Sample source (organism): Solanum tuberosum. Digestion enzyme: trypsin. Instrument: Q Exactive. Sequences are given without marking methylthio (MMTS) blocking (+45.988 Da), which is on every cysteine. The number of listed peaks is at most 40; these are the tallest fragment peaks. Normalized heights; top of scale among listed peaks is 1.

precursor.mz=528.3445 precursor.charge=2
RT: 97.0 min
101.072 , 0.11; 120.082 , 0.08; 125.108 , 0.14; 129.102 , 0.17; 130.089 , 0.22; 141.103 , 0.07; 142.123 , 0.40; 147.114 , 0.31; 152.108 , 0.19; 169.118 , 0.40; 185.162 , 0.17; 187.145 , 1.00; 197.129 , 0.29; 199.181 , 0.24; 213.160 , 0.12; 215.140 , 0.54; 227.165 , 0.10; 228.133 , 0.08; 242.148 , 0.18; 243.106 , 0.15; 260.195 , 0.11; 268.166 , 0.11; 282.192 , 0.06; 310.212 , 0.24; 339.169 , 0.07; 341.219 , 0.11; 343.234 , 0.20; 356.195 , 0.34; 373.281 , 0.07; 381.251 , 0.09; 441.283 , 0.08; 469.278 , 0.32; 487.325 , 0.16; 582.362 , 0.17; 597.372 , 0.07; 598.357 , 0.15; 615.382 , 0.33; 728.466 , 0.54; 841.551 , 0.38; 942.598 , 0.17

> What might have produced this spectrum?
LTIIQNLIK, probability 0.99

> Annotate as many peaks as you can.
187.15 a2; 728.47 y6; 215.14 b2; 841.55 y7; 356.20 int IQN; 615.38 y5; 469.28 int IIQN; 147.11 y1; 197.13 b2-H2O; 310.21 b3-H2O; 130.09 y1-NH3; 129.10 y1-H2O; 942.60 y8; 487.33 y4; 598.36 y5-NH3; 260.20 y2; 341.22 int NLI; 101.07 immonium Q; 228.13 int NL; 373.28 y3

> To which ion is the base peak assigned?
For m/z 187.145, the assignment is a2: the first 2 residues (LT), charge 1+, minus CO.

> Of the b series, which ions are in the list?
b2.

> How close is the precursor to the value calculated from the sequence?
m/z (calc) = 528.3448; error = -0.6 ppm.

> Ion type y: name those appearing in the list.
y1, y2, y3, y4, y5, y6, y7 and y8.